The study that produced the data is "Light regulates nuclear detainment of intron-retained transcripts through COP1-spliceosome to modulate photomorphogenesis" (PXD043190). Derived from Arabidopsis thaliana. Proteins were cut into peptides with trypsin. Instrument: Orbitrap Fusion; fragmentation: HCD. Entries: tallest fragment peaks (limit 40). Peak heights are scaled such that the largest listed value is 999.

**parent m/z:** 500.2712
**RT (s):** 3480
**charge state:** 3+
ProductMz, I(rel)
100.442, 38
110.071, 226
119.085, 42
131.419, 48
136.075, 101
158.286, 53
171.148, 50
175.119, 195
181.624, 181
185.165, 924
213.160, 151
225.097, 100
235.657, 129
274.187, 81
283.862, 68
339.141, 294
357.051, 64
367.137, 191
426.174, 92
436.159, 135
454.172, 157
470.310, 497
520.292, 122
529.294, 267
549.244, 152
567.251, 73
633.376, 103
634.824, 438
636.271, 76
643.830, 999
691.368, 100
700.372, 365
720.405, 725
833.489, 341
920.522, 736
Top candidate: VIGGDHSISYPVVR
Posterior probability: 0.50
Next best: VLGGDHSISYPVVR (confidence 0.50)
Observed mass: 1497.792 Da
Peak annotations (first sequence): H immonium = 110.071, Y immonium = 136.075, y(1) = 175.119, a(2) = 185.165, b(2) = 213.160, internal HS = 225.097, y(4)++ = 235.657, y(2) = 274.187, internal GGDH = 367.137, y(4) = 470.310, y(9)-H2O++ = 520.292, y(9)++ = 529.294, y(5) = 633.376, y(12)-H2O++ = 634.824, y(12)++ = 643.830, y(13)-H2O++ = 691.368, y(13)++ = 700.372, y(6) = 720.405, y(7) = 833.489, y(8) = 920.522